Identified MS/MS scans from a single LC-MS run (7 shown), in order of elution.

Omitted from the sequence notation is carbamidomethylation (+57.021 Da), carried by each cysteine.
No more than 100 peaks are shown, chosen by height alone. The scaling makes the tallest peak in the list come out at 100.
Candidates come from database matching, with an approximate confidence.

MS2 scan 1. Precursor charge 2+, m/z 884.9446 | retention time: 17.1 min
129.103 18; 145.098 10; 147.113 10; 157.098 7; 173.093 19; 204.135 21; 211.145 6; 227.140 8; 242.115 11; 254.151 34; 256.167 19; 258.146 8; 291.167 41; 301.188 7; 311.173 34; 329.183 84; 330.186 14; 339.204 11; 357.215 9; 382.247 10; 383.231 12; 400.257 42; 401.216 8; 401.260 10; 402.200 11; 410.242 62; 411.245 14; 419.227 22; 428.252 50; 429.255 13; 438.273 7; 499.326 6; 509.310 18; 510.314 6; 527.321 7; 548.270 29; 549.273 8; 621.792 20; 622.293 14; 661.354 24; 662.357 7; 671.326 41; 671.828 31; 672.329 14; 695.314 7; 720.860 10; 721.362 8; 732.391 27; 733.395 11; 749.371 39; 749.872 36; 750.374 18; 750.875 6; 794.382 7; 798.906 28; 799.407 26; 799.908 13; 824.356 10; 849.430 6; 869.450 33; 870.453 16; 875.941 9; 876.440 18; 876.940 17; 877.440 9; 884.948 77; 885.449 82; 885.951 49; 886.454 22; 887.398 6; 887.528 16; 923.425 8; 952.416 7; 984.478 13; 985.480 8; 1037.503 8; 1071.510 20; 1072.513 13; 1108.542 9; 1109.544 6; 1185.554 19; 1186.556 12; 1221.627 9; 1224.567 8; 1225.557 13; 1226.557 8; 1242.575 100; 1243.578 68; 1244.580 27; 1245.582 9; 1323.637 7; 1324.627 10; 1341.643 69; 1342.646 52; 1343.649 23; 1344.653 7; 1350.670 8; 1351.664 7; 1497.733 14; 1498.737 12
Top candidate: ATVGVVGNSDHALEQSGK
Assignment confidence: confident, 99%
Not ruled out: none
Formula: C73H121N23O28; Precursor mass error: -0.3 ppm; Cleavages seen: 17 of 17; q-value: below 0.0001; Precursor neutral mass: 1767.875 Da
Peak assignments:
m/z 129.103: y1-18
m/z 145.098: a2
m/z 147.113: y1
m/z 157.098: internal-VG
m/z 173.093: b2
m/z 204.135: y2
m/z 254.151: b3-18
m/z 256.167: internal-VGV
m/z 258.146: internal-TVG
m/z 291.167: y3
m/z 301.188: a4
m/z 311.173: b4-18
m/z 329.183: b4
m/z 330.186: b4 M+1
m/z 357.215: internal-TVGV
m/z 400.257: a5
m/z 401.216: y4-18
m/z 401.260: a5 M+1
m/z 402.200: y4-17
m/z 410.242: b5-18
m/z 411.245: b5-18 M+1
m/z 419.227: y4
m/z 428.252: b5
m/z 429.255: b5 M+1
m/z 499.326: a6
m/z 509.310: b6-18
m/z 510.314: b6-18 M+1
m/z 527.321: b6
m/z 548.270: y5
m/z 549.273: y5 M+1
m/z 621.792: y12^2
m/z 622.293: y12^2 M+1
m/z 661.354: y6
m/z 662.357: y6 M+1
m/z 671.326: y13^2
m/z 671.828: y13^2 M+1
m/z 672.329: y13^2 M+2
m/z 720.860: y14^2
m/z 721.362: y14^2 M+1
m/z 732.391: y7
m/z 733.395: y7 M+1
m/z 749.371: y15^2
m/z 749.872: y15^2 M+1
m/z 750.374: y15^2 M+2
m/z 750.875: y15^2 M+3
m/z 798.906: y16^2
m/z 799.407: y16^2 M+1
m/z 799.908: y16^2 M+2
m/z 849.430: y17^2
m/z 869.450: y8
m/z 870.453: y8 M+1
m/z 875.941: prec-18^2
m/z 876.440: prec-17^2
m/z 876.940: prec-17^2 M+1
m/z 877.440: prec-17^2 M+2
m/z 884.948: prec^2
m/z 885.449: prec^2 M+1
m/z 885.951: prec^2 M+2
m/z 886.454: prec^2 M+3
m/z 984.478: y9
m/z 985.480: y9 M+1
m/z 1037.503: b11
m/z 1071.510: y10
m/z 1072.513: y10 M+1
m/z 1108.542: b12
m/z 1109.544: b12 M+1
m/z 1185.554: y11
m/z 1186.556: y11 M+1
m/z 1221.627: b13
m/z 1224.567: y12-18
m/z 1225.557: y12-17
m/z 1226.557: y12-17 M+1
m/z 1242.575: y12
m/z 1243.578: y12 M+1
m/z 1244.580: y12 M+2
m/z 1245.582: y12 M+3
m/z 1323.637: y13-18
m/z 1324.627: y13-17
m/z 1341.643: y13
m/z 1342.646: y13 M+1
m/z 1343.649: y13 M+2
m/z 1344.653: y13 M+3
m/z 1350.670: b14
m/z 1351.664: b14 M+1
m/z 1497.733: y15
m/z 1498.737: y15 M+1

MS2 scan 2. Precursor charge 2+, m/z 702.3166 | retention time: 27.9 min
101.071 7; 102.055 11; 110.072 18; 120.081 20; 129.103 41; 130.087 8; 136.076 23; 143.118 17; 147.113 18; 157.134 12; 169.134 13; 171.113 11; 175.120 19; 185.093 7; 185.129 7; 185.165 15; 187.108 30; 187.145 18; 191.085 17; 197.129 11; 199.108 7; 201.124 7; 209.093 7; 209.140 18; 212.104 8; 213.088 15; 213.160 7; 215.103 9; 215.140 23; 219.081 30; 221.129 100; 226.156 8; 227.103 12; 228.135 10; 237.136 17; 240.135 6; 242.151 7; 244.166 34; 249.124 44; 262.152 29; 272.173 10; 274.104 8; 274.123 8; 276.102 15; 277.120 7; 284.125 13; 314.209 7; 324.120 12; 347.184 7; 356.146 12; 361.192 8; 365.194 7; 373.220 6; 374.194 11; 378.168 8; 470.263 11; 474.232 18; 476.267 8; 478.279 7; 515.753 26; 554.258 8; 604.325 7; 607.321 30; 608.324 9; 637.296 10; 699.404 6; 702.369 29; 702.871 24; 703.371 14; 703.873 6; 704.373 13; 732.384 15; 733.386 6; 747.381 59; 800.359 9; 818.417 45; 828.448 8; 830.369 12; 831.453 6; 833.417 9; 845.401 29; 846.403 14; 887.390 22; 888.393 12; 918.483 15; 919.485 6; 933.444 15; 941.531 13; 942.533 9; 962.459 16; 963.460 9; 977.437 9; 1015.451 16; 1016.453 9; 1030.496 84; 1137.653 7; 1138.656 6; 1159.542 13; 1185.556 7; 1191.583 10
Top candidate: M[Oxidation]AGLQSYYPDSR
Assignment confidence: probable, 90%
Not ruled out: none
Formula: C60H90N16O21S; Precursor mass error: -0.0 ppm; Cleavages seen: 9 of 11; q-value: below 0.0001; Precursor neutral mass: 1402.619 Da
Peak assignments:
m/z 101.071: Imm-Q
m/z 136.076: Imm-Y
m/z 175.120: y1
m/z 191.085: a2
m/z 212.104: b3-64
m/z 219.081: b2
m/z 262.152: y2
m/z 276.102: b3
m/z 474.232: y4
m/z 637.296: y5
m/z 800.359: y6
m/z 887.390: y7
m/z 888.393: y7 M+1
m/z 963.460: b9-64
m/z 1015.451: y8
m/z 1016.453: y8 M+1
m/z 1185.556: y10

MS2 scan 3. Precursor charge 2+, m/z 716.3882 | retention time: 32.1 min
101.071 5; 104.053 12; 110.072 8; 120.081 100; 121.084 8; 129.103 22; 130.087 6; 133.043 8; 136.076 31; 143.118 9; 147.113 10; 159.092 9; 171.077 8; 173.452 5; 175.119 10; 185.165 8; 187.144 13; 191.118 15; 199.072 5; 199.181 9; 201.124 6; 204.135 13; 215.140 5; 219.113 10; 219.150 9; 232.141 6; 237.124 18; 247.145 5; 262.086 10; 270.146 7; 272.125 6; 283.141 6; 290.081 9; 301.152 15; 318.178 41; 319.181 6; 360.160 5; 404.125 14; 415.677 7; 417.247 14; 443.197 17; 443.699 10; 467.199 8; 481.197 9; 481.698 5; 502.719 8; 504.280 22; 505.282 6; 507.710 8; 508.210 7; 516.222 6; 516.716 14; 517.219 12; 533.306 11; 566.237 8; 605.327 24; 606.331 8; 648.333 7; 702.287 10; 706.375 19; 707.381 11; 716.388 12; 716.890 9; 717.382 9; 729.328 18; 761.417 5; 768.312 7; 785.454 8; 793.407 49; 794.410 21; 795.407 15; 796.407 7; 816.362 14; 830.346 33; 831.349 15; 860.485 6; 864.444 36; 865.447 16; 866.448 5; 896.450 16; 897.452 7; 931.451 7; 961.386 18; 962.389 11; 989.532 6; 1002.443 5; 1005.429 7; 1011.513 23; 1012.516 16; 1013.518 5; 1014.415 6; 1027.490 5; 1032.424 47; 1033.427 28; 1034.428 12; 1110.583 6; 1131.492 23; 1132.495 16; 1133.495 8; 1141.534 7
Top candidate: ESLLEVKEESIR
Assignment confidence: probable, 85%
Not ruled out: LSDTLDIGTVVNGK, unlikely, 10%
Different peptides fit this precursor.
Formula: C61H106N16O23; Precursor mass error: +0.1 ppm; Cleavages seen: 5 of 11; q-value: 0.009; Precursor neutral mass: 1430.762 Da
Peak assignments (first sequence):
m/z 175.119: y1
m/z 199.072: b2-18
m/z 504.280: y4
m/z 505.282: y4 M+1
m/z 716.388: prec^2
m/z 716.890: prec^2 M+1
m/z 761.417: y6
m/z 860.485: y7
m/z 989.532: y8
Likely interfering peptide: CENMTFDTGISR, charge 2, m/z 715.80; its peaks: b2 290.081, b3 404.125, y5 533.306, y6 648.333, y7 795.407, y8 896.450, y9 1027.490, y10 1141.534

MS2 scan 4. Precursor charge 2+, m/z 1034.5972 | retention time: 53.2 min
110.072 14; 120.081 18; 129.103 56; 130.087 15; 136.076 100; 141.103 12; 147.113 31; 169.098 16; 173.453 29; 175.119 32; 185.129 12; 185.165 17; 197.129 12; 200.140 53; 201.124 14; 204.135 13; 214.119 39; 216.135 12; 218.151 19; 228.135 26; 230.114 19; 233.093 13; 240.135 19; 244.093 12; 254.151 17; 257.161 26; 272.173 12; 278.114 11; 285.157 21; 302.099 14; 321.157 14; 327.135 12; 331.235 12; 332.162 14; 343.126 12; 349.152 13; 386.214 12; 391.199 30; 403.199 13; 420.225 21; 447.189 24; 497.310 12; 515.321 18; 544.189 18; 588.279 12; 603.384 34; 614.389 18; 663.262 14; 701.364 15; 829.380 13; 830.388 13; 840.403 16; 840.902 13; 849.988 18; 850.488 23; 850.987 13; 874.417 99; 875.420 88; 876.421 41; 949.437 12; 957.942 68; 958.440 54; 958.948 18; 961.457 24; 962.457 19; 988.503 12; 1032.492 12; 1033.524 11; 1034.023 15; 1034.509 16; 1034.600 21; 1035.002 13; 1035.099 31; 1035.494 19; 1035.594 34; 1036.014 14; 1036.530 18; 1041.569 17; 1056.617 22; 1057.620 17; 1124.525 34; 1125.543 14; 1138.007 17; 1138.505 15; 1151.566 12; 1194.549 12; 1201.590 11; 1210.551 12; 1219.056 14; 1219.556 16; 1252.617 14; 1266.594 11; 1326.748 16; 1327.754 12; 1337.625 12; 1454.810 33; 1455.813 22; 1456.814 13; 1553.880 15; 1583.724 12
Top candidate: SKVTVVGAGNVGATAANVIALR
Assignment confidence: probable, 90%
Not ruled out: none
Formula: C89H158N28O28; Precursor mass error: -0.1 ppm; Cleavages seen: 6 of 21; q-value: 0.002; Precursor neutral mass: 2067.180 Da
Peak assignments:
m/z 175.119: y1
m/z 216.135: b2
m/z 497.310: b5-18
m/z 515.321: b5
m/z 614.389: b6
m/z 1034.600: prec^2
m/z 1035.099: prec^2 M+1
m/z 1035.594: prec^2 M+2
m/z 1056.617: y11
m/z 1057.620: y11 M+1
m/z 1326.748: y14
m/z 1327.754: y14 M+1
m/z 1454.810: y16
m/z 1455.813: y16 M+1
m/z 1456.814: y16 M+2
m/z 1553.880: y17

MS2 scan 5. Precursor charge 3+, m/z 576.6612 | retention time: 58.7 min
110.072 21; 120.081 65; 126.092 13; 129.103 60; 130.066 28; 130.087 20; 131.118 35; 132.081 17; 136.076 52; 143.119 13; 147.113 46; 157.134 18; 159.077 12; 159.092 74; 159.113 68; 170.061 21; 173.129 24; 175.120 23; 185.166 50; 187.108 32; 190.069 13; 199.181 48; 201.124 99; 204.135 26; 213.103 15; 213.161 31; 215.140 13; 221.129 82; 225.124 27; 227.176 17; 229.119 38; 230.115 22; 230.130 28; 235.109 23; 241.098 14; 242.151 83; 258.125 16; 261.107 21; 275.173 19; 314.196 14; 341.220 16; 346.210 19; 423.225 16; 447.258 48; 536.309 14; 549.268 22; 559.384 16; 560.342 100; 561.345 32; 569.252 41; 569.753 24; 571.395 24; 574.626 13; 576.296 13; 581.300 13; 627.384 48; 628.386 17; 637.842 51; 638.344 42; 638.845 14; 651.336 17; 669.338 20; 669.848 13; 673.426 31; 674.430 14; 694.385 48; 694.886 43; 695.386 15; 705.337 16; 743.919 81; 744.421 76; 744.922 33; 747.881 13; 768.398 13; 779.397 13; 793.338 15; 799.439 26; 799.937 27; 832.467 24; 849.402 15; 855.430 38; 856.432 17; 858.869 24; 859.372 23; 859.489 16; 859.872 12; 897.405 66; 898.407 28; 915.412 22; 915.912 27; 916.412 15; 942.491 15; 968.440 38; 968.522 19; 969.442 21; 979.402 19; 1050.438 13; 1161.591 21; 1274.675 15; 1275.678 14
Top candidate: LQVILDDVTNKWGVK
Assignment confidence: probable, 95%
Not ruled out: none
Formula: C79H130N20O23; Precursor mass error: +0.0 ppm; Cleavages seen: 6 of 14; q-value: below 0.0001; Precursor neutral mass: 1726.962 Da
Peak assignments:
m/z 129.103: y1-18
m/z 130.087: y1-17
m/z 147.113: y1
m/z 159.092: Imm-W
m/z 225.124: b2-17
m/z 242.151: b2
m/z 341.220: b3
m/z 581.300: y10^2
m/z 637.842: y11^2
m/z 638.344: y11^2 M+1
m/z 638.845: y11^2 M+2
m/z 694.385: y12^2
m/z 694.886: y12^2 M+1
m/z 695.386: y12^2 M+2
m/z 743.919: y13^2
m/z 744.421: y13^2 M+1
m/z 744.922: y13^2 M+2
m/z 799.439: y14-17^2
m/z 799.937: y14-17^2 M+1
m/z 832.467: y7
m/z 1161.591: y10
m/z 1274.675: y11
m/z 1275.678: y11 M+1

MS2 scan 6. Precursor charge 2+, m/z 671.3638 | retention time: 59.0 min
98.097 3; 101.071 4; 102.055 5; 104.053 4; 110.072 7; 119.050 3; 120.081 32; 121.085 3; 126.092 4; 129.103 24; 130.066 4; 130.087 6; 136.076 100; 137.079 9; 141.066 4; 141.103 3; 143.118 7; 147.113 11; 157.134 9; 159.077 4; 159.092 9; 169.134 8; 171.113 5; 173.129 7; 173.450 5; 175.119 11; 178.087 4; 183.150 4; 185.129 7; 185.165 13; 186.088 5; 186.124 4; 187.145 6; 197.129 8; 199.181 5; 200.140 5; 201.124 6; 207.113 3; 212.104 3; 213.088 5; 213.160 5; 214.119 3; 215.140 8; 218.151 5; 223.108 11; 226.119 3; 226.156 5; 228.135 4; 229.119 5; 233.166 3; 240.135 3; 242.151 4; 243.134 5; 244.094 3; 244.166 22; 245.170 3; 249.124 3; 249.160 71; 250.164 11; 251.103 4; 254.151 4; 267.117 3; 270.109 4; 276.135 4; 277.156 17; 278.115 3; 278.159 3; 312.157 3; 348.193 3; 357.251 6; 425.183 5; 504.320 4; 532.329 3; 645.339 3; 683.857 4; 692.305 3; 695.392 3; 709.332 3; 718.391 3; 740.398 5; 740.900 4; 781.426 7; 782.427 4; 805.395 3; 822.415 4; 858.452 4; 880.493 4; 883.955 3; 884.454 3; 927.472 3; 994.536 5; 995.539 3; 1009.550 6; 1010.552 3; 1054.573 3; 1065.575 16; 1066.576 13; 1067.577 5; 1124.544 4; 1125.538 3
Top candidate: YIANVNYFLPK
Assignment confidence: confident, 99%
Not ruled out: none
Formula: C66H96N14O16; Precursor mass error: +0.1 ppm; Cleavages seen: 8 of 10; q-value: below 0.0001; Precursor neutral mass: 1340.713 Da
Peak assignments:
m/z 120.081: Imm-F
m/z 121.085: Imm-F M+1
m/z 129.103: y1-18
m/z 130.087: y1-17
m/z 136.076: Imm-Y
m/z 137.079: Imm-Y M+1
m/z 147.113: y1
m/z 157.134: internal-IA-28
m/z 185.129: internal-IA
m/z 186.088: internal-AN
m/z 186.124: internal-NV-28
m/z 214.119: internal-NV
m/z 226.156: y2-18
m/z 244.166: y2
m/z 245.170: y2 M+1
m/z 249.160: a2
m/z 250.164: a2 M+1
m/z 277.156: b2
m/z 278.115: internal-NY
m/z 278.159: b2 M+1
m/z 348.193: b3
m/z 357.251: y3
m/z 425.183: internal-NYF
m/z 504.320: y4
m/z 781.426: y6
m/z 782.427: y6 M+1
m/z 880.493: y7
m/z 994.536: y8
m/z 995.539: y8 M+1
m/z 1065.575: y9
m/z 1066.576: y9 M+1
m/z 1067.577: y9 M+2

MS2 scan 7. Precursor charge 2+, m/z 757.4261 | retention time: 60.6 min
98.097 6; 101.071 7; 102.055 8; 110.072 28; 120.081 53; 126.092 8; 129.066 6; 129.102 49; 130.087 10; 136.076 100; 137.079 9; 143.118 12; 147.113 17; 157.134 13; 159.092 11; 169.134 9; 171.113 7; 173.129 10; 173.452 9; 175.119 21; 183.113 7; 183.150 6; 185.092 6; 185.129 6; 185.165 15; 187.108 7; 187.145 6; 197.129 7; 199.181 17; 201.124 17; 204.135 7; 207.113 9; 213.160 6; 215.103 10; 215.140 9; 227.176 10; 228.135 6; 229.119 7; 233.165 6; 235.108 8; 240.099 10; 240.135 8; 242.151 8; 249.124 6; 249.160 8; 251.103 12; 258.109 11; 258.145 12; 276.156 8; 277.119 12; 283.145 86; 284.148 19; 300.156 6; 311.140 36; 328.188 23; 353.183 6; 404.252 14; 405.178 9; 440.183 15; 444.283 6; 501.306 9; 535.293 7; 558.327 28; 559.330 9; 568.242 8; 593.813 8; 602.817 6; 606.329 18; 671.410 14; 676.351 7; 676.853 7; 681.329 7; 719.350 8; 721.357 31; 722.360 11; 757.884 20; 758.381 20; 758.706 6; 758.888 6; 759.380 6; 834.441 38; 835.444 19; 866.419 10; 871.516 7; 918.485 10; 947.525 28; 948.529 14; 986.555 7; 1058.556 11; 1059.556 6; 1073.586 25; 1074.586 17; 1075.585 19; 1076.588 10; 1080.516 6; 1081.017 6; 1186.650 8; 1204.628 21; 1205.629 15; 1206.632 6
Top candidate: VDIISDTVIGPSLGK
Assignment confidence: probable, 90%
Not ruled out: none
Formula: C67H116N16O23; Precursor mass error: -1.5 ppm; Cleavages seen: 10 of 14; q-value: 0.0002; Precursor neutral mass: 1512.838 Da
Peak assignments:
m/z 129.102: y1-18
m/z 130.087: y1-17
m/z 147.113: y1
m/z 187.108: a2
m/z 204.135: y2
m/z 215.103: b2
m/z 328.188: b3
m/z 404.252: y4
m/z 501.306: y5
m/z 558.327: y6
m/z 559.330: y6 M+1
m/z 671.410: y7
m/z 986.555: y10
m/z 1073.586: y11
m/z 1074.586: y11 M+1
m/z 1075.585: y11 M+2
m/z 1076.588: y11 M+3

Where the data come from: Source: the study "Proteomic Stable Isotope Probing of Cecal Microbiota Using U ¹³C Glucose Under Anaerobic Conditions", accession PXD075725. Proteomic stable isotope probing was used to identify active members of mouse cecal microbiota that assimilate carbon from glucose. Cecal microbiota were incubated anaerobically in deoxygenated M9 medium with 100% U-13C glucose, and proteins were analysed by metaproteomics to measure 13C incorporation. Sample conditions: organism: mouse cecal microbiota; treatment: 100% U-13C glucose labelling; medium: deoxygenated M9 medium with 0.3 g/L sodium thioglycolate; setting: anaerobic incubation. Digestion enzyme: trypsin. The fragmentation method was HCD, and the measurements were made on Orbitrap Fusion Lumos.